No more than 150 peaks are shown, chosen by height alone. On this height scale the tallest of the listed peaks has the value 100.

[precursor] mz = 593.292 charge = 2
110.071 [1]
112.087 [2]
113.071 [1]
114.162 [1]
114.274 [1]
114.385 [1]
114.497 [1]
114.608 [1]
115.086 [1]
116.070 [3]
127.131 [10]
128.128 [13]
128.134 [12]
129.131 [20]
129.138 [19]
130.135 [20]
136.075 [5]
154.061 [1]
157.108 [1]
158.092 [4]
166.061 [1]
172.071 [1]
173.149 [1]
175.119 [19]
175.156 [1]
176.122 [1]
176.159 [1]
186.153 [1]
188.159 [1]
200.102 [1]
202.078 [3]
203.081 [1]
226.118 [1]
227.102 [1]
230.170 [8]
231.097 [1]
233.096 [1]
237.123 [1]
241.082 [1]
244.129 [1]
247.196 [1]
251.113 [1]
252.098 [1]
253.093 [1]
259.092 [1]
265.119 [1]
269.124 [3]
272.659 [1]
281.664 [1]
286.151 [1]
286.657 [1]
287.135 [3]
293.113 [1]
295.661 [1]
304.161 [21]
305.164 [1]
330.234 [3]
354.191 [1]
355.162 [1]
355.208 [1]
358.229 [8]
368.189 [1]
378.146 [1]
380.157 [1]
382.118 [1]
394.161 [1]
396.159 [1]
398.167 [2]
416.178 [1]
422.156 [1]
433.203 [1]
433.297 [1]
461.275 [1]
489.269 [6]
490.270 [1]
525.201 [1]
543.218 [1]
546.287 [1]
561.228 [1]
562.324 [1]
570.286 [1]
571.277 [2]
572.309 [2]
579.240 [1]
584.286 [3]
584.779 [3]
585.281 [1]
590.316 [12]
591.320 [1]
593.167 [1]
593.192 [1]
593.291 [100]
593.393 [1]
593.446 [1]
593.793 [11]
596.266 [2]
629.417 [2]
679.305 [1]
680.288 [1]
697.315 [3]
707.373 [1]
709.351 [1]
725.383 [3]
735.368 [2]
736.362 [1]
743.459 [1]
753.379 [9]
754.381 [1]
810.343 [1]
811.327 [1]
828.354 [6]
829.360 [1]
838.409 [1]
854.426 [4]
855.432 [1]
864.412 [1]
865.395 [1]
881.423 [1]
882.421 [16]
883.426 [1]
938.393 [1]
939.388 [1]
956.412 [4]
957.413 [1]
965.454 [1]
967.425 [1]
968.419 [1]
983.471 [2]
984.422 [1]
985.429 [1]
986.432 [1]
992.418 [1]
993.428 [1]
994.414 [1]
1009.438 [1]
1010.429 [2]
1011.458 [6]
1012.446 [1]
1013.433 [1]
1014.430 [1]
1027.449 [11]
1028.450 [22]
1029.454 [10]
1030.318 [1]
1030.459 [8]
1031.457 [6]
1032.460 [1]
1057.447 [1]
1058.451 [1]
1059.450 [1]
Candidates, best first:
1. [TMT6plex]-QMTYEER | 99%
Calculated monoisotopic mass: 1184.5699 Da | Backbone bonds with an ion: 6 of 6 | Protein match: Uncharacterized protein (EU348_07125, A0A411DKT2) | Protein positions: 95-101 | Stretches of unproven order: none
Peak assignments: 593.291 [p^2] | 304.161 [y_2] | 129.131 [reporter] | 130.135 [reporter] | 129.138 [reporter] | 175.119 [y_1] | 882.421 [b_5] | 128.128 [reporter] | 128.134 [reporter] | 590.316 [b_3] | 593.793 [p^2+i] | 127.131 [reporter] | 753.379 [b_4] | 358.229 [b_1] | 230.170 [tag ion] | 828.354 [y_6] | 1011.458 [b_6] | 489.269 [b_2] | 136.075 [immonium Y] | 854.426 [a_5] | 158.092 [y_1-NH3] | 330.234 [a_1] | 287.135 [y_2-NH3] | 725.383 [a_4] | 697.315 [y_5] | 584.286 [p-H2O^2] | 584.779 [p-NH3^2] | 112.087 [immonium R-NH3] | 572.309 [b_3-H2O] | 735.368 [b_4-H2O] | 983.471 [a_6] | 596.266 [y_4] | 883.426 [b_5+i] | 461.275 [a_2] | 562.324 [a_3] | 286.151 [y_2-H2O] | 293.113 [int YE] | 579.240 [y_4-NH3] | 241.082 [int EE-H2O] | 754.381 [b_4+i] | 157.108 [y_1-H2O] | 265.119 [int TY] | 829.360 [y_6+i] | 259.092 [int EE] | 416.178 [y_3-NH3] | 591.320 [b_3+i] | 305.164 [y_2+i] | 433.203 [y_3] | 865.395 [b_5-NH3] | 811.327 [y_6-NH3] | 525.201 [int MTYE] | 680.288 [y_5-NH3] | 585.281 [p-NH3^2+i] | 378.146 [int MTY-H2O] | 237.123 [int TY-CO] | 864.412 [b_5-H2O] | 810.343 [y_6-H2O] | 396.159 [int MTY] | 422.156 [int YEE] | 176.122 [y_1+i] | 679.305 [y_5-H2O] | 855.432 [a_5+i] | 490.270 [b_2+i] | 394.161 [int TYE] | 231.097 [int EE-CO] | 233.096 [int MT]

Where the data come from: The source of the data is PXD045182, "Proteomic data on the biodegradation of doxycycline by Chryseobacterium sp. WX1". Organism(s): Chryseobacterium sp. P567. Digested with trypsin. Data were collected with HCD fragmentation on Orbitrap Exploris 480.